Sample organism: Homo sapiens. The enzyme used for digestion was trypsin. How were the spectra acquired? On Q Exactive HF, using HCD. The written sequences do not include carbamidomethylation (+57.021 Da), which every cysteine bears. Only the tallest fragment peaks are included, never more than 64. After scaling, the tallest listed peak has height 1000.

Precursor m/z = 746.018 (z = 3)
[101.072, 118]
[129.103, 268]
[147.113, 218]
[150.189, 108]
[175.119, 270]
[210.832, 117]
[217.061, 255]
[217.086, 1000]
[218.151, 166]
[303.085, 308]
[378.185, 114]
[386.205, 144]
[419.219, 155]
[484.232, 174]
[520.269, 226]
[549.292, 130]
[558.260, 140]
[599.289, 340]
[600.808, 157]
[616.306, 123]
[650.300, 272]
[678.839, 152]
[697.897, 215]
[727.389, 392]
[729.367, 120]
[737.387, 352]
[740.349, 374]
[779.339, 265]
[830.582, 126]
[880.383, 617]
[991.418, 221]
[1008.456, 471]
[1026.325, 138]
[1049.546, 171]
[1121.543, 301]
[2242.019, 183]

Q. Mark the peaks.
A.
y1+ 147.113
y2+ 218.151
y3+ 378.185
y6+ 650.300
y7+ 779.339
y8+ 880.383
y9+ 1008.456
y10+ 1121.543
b5+ 599.289
b6+ 727.389
b9++ 558.260
b11++ 678.839
b12++ 729.367
y1-H2O+ 129.103
y9-NH3+ 991.418
b7-H2O++ 419.219
b8-NH3++ 484.232
precursor-NH3+++ 740.349
EKQ internal 386.205
imm Q 101.072

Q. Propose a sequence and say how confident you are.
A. RSPEEKQEMLQTEGSQCAK
Confidence: almost certain

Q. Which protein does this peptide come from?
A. V-type proton ATPase subunit H (ATP6V1H, Q9UI12), residues 57 to 75.

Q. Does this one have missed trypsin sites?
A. 2 skipped, after R1 and K6.

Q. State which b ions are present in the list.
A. b5, b6, b9, b11 and b12.

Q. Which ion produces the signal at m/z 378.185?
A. Assignment for m/z 378.185: y3+, i.e. the last 3 residues (CAK), charge 1+.